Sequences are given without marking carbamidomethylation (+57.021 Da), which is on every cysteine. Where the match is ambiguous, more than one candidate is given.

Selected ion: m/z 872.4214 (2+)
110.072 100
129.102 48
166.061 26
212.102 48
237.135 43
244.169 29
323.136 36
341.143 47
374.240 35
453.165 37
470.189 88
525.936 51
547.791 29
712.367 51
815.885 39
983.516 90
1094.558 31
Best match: NPEEYQGTLNSHLNK
Certainty: good
Modified residues: none; Theoretical neutral mass: 1742.8224 Da; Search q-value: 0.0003
Explained peaks: 110.07 is imm H, 129.10 is y1-H2O, 212.10 is b2, 323.14 is b3-H2O, 341.14 is b3, 374.24 is y3, 453.17 is b4-NH3, 470.19 is b4, 547.79 is y10-NH3²⁺, 712.37 is y6, 983.52 is y9, 1094.56 is y10-NH3

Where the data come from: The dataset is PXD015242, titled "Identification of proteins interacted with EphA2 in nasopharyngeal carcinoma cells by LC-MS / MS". The sample was obtained from Homo sapiens. Protein digestion was performed with trypsin. Fragment spectra were generated by HCD and measured on Q Exactive.